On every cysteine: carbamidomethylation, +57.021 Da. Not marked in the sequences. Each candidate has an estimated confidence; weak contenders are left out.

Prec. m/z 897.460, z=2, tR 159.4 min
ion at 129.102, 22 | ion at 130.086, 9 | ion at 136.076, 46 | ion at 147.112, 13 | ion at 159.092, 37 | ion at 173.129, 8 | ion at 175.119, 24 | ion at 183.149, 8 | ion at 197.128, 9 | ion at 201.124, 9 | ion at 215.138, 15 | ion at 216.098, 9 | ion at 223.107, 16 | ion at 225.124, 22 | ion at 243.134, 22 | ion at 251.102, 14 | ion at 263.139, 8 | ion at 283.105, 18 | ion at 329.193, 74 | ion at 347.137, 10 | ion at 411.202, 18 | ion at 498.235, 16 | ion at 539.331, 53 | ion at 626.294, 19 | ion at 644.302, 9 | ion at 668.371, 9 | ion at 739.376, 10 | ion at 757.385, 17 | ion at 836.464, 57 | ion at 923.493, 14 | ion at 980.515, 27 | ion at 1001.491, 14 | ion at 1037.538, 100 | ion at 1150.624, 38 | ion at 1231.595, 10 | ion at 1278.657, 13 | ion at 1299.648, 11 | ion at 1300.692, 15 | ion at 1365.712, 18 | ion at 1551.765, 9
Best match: (+42.01)-LSWSQLGGSPAEPIPGR (firm)
Modifications: acetylation on the N-terminus
Calculated mass: 1792.9108 Da
Matched intensity: 70%
Protein match: Basal cell adhesion molecule (BCAM, P50895)
Residues whose order the peaks leave open: L1-S2, S4-Q5, P10-A11, P13-I14, P15-G16
Interpreted peaks: y_1+ 175.119; y_3+ 329.193; y_5+ 539.331; y_6+ 668.371; y_8+ 836.464; y_9+ 923.493; y_10+ 980.515; y_11+ 1037.538; y_12+ 1150.624; y_14+ 1365.712; b_2+ 243.134; b_5+ 644.302; b_6+ 757.385; b_2-H2O+ 225.124; b_3-H2O+ 411.202; b_4-H2O+ 498.235; b_5-H2O+ 626.294; b_6-H2O+ 739.376; a_2+ 215.138; internal-SQ 216.098; imm(W) 159.092

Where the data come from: Species of origin: Homo sapiens. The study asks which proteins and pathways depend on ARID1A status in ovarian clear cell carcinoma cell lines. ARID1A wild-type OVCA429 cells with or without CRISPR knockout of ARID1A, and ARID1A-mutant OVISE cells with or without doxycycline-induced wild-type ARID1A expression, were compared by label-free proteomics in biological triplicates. The sample: strain: OVISE; material: cultured cells; genotype: ARID1A mutant with tet-inducible wild-type ARID1A; treatment: vehicle (DMSO); time: 96 h; medium: RPMI 1640 with 10% fetal calf serum. The proteins underwent trypsin digestion. Ion dissociation was performed by HCD.